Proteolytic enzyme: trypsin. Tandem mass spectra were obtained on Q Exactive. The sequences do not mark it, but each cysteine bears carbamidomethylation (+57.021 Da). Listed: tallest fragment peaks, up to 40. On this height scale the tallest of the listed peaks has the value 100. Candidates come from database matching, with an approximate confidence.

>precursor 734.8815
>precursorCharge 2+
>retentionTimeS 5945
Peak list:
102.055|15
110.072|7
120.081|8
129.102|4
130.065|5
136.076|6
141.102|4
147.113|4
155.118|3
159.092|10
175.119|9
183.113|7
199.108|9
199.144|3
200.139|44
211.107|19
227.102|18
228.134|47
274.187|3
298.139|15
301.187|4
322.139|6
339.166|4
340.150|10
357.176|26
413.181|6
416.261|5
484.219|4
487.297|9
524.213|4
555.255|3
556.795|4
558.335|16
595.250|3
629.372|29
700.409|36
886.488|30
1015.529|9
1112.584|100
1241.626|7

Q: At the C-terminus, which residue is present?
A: Arginine, i.e. R.

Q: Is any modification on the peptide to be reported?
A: No, nothing to report.

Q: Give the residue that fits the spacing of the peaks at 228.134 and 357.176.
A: Subtraction gives 129.042, which matches the residue mass of glutamate (E) (129.043).

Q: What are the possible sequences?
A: NLEPEWAAAAAAVR [99%]

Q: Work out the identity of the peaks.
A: y1 175.119; y2 274.187; y4 416.261; y5 487.297; y6 558.335; y7 629.372; y8 700.409; y9 886.488; y10 1015.529; y11 1112.584; y11^2 556.795; y12 1241.626; b2 228.134; b3 357.176; b2-NH3 211.107; b3-H2O 339.166; b3-NH3 340.150; a2 200.139; int EP-CO 199.108; int EP 227.102; int PEW 413.181; int PEWA 484.219; int PEWAA 555.255; immonium E 102.055; immonium W 159.092

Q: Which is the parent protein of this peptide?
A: Protein disulfide-isomerase A6 (pdia6, A0A8P4GEN7), residues 204 to 217.

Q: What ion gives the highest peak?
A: The peak at m/z 1112.584 comes from y11, that is, the last 11 residues (PEWAAAAAAVR), charge 1+.

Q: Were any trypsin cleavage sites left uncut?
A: The peptide contains none.